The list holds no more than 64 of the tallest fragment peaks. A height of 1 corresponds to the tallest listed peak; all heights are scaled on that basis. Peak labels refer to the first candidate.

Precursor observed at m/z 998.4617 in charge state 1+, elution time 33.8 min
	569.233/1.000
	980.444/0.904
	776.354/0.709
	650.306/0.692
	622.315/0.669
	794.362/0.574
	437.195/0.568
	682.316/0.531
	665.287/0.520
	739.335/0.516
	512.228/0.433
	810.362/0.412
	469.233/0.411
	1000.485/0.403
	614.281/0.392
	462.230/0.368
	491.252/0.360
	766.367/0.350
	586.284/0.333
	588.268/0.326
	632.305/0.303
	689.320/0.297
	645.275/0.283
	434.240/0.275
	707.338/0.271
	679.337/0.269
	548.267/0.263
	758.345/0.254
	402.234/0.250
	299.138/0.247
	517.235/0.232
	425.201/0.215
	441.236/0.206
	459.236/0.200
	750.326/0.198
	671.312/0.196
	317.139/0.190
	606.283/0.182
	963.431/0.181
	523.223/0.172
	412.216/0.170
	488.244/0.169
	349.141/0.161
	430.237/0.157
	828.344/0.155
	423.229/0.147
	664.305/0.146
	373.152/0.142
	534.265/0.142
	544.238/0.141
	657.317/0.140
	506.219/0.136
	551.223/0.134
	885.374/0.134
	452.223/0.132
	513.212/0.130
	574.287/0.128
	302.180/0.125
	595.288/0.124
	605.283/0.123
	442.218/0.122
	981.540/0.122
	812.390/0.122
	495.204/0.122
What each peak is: y3 +GSW (349.141), y4 +Y (512.228), y5 +G (569.233), y6 +L (682.316), y7 +G (739.335), y8 +A (810.362), b4 (317.139), b5 +L (430.237), b7 +GY (650.306), b8 +G (707.338), b9 +S (794.362), y5-18 (551.223), y6-18 (664.305), b5-18 (412.216), b6-18 (469.233), b7-18 (632.305), b8-18 (689.320), b9-18 (776.354), a5 (402.234), a7 (622.315), a8 (679.337), a9 (766.367), prec-18 (980.444)
Best candidate: STAGLGYGSW
Estimated confidence: 90%
Could also be: none close
Molecular formula: C45H63N11O15
Monoisotopic mass: 997.4505 Da
Explained intensity: 52%
Cleavages seen: 8 of 9
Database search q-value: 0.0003
Neutral mass: 997.454 Da
Order not fixed by the main ion series: S1-T2
Likely also present: IGYPMPTGY, charge 1, m/z 998.46; its peaks: y4 (437.195), y6 (665.287), y7 (828.344), y8 (885.374)

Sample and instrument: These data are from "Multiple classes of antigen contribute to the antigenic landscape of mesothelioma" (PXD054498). Sample origin: Homo sapiens. Sample conditions: material: pleural effusion cells; clinical group: epithelioid malignant pleural mesothelioma; extract: HLA class I peptides (W6/32 immunoprecipitation). Undigested sample; no protease applied. Acquisition was done on Bruker Daltonics timsTOF series.